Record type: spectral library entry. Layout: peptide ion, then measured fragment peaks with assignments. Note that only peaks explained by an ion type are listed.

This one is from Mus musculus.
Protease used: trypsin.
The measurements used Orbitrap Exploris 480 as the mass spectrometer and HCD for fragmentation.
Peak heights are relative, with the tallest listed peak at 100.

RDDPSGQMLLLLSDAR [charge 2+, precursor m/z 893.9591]
(158.093, 2.2%)(y1-NH3) (175.119, 12.7%)(y1) (201.124, 2.9%)(int LS) (227.175, 2.2%)(int LL) (229.130, 2.8%)(y2-NH3)
(246.156, 61.5%)(y2) (272.135, 7.5%)(b2) (370.135, 8.3%)(b3-NH3) (387.162, 100.0%)(b3) (500.731, 3.2%)(b9^2)
(557.274, 2.2%)(b10^2) (884.957, 7.6%)(precursor-H2O^2) (885.447, 28.5%)(precursor-NH3^2) (887.376, 3.0%)(b8) (1000.451, 3.6%)(b9)
(1113.528, 5.2%)(b10) (1226.629, 3.5%)(b11) (1339.691, 2.2%)(b12) (1382.736, 3.4%)(y13-H2O) (1400.758, 69.3%)(y13)
(1515.783, 3.5%)(y14) (1524.730, 4.8%)(b14-NH3) (1541.763, 30.0%)(b14) (1612.793, 2.4%)(b15) (1630.815, 2.5%)(y15)
Confidence: 0.99

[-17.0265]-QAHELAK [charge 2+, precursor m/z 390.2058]
(110.071, 67.8%)(imm H) (129.102, 100.0%)(y1-H2O) (130.086, 64.3%)(y1-NH3) (147.113, 76.0%)(y1) (155.081, 29.5%)(a2)
(183.077, 9.7%)(b2) (201.124, 5.6%)(y2-NH3) (218.150, 18.1%)(y2) (239.114, 6.0%)(int HE-CO) (267.108, 7.2%)(int HE)
(292.139, 10.6%)(a3) (299.171, 17.6%)(y5^2) (320.135, 37.1%)(b3) (331.235, 8.3%)(y3) (381.198, 5.3%)(precursor-H2O^2)
(421.183, 17.0%)(a4) (442.265, 10.1%)(y4-H2O) (449.178, 72.9%)(b4) (460.275, 15.6%)(y4) (534.268, 12.5%)(a5)
(562.262, 35.6%)(b5)
Confidence: 0.99